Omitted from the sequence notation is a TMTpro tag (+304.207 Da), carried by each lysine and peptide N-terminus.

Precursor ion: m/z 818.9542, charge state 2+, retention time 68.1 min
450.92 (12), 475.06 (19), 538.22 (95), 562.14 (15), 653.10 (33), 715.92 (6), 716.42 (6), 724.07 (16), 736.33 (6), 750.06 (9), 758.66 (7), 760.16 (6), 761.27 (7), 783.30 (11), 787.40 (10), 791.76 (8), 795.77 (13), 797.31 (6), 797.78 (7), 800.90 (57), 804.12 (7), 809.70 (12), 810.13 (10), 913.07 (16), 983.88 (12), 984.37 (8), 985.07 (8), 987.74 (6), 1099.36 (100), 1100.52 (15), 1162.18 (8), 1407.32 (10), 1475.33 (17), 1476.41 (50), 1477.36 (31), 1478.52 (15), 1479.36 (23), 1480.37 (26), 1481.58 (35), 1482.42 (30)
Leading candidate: GLSSTYADSK
ID confidence: 99%
Close rivals: -
Elemental formula: C59[13C]14H119N13[15N]4O24 | Theoretical neutral mass: 1635.8965 Da | Precursor mass error: -1.6 ppm | Intensity explained: 45% | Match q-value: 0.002 | Cleavage: one end was not made by the enzyme
Ion assignments:
- 450.92: y1+
- 653.10: y3+
- 724.07: y4+
- 1162.18: y8+
- 475.06: b2+
- 562.14: b3+
- 750.06: b5+
- 913.07: b6+
- 984.37: b7+
- 1099.36: b8+
- 538.22: y2+ or y7++
- 809.70: prec-H2O++
- 1100.52: b8+ iso1

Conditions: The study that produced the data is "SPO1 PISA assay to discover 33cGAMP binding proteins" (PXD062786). The sample is from Bacillus phage SPO1. The sample: material: phage-infected cell lysate; extract: soluble protein after heat treatment (PISA); multiplexed conditions: buffer control, 3′3′-cGAMP 200 µM, 3′3′-cGG 200 µM; heat gradient 48–58 °C. Digestion of the proteins employed trypsin. Run on Orbitrap Eclipse, fragmented with CID. Fragment m/z values are accurate only to about 0.5.